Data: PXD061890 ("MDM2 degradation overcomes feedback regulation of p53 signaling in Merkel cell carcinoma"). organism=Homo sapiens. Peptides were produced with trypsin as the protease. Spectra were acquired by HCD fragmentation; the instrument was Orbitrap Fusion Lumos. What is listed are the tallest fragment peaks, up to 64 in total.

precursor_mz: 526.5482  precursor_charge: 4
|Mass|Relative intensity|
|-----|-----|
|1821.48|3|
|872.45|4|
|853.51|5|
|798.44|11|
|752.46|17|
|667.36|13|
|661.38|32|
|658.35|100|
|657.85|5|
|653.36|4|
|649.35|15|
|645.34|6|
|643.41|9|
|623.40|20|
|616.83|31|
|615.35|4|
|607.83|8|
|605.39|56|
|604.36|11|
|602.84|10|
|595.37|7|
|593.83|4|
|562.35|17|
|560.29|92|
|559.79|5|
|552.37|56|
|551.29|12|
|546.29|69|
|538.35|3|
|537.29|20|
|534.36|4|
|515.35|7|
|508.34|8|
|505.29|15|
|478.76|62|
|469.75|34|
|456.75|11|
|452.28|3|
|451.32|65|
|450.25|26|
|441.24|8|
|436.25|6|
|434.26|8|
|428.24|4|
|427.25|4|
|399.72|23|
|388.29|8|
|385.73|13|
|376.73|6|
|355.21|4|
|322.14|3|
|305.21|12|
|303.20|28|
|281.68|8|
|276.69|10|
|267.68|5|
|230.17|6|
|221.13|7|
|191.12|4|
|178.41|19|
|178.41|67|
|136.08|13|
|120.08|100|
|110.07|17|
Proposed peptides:
* [TMTpro]-EAVGHTGYLTFATK[TMTpro], 0.99
Monoisotopic mass: 2102.1657 Da
Error: -1.0 ppm
Intensity explained: 71%
Bond coverage: 13 of 13
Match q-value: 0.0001
Taxon: Homo sapiens
Measured neutral mass: 2102.164 Da
Order not fixed by the main ion series: none
Fragment assignments:
451.32  y1
552.37  y2
276.69  y2++
623.40  y3
434.26  b1
505.29  b2
604.36  b3
661.38  b4
798.44  b5
399.72  b5++
450.25  b6++
478.76  b7++
560.29  b8++
616.83  b9++
667.36  b10++
534.36  y2-H2O
267.68  y2-H2O++
605.39  y3-H2O
303.20  y3-H2O++
752.46  y4-H2O
376.73  y4-H2O++
853.51  y5-H2O
441.24  b6-H2O++
469.75  b7-H2O++
551.29  b8-H2O++
607.83  b9-H2O++
658.35  b10-H2O++
322.14  int TGY
110.07  imm. H
120.08  imm. F
136.08  imm. Y
305.21  whole tag